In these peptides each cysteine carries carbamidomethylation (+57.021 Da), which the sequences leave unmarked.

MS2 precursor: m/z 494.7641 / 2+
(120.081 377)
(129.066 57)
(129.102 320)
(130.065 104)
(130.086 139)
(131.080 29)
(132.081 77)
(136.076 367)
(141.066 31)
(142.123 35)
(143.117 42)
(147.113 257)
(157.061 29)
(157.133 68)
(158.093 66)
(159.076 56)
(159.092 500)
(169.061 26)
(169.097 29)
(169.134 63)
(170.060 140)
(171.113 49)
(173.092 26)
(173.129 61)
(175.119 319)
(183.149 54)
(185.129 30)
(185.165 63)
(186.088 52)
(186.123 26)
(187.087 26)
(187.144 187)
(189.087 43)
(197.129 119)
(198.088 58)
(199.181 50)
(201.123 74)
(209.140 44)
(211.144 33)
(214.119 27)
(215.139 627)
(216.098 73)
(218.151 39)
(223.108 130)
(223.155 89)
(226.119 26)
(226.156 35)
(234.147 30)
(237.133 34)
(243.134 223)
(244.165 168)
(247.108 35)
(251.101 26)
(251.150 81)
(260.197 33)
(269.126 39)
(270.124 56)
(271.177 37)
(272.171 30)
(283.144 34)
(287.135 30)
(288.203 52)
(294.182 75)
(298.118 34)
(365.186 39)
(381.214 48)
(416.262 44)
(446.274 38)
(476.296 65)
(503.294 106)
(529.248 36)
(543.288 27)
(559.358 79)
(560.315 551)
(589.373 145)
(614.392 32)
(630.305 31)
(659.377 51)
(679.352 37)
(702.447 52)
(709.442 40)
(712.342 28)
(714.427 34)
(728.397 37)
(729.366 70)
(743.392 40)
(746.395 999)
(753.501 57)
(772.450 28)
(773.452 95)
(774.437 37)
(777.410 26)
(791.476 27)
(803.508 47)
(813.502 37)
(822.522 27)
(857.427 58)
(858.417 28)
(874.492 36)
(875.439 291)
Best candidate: IEWGSQIR - 99%
Modified residues: none | Formula: C44H69N13O13 | Theoretical neutral mass: 987.5138 Da | Mass error: -0.1 ppm | Matched intensity: 43% | Bonds covered: 7 of 7 | Residues whose order the peaks leave open: none
Ion assignments:
746.395	y6
215.139	a2
560.315	y5
159.092	imm. W
175.119	y1
875.439	y7
243.134	b2
503.294	y4
216.098	internal SQ
729.366	y6-NH3
158.093	y1-NH3
857.427	y7-H2O
198.088	internal SQ-H2O
288.203	y2
416.262	y3
365.186	y6-NH3(2+)
271.177	y2-NH3
858.417	y7-NH3
543.288	y5-NH3

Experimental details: The proteins had been digested by trypsin. Instrument: Q Exactive HF, HCD.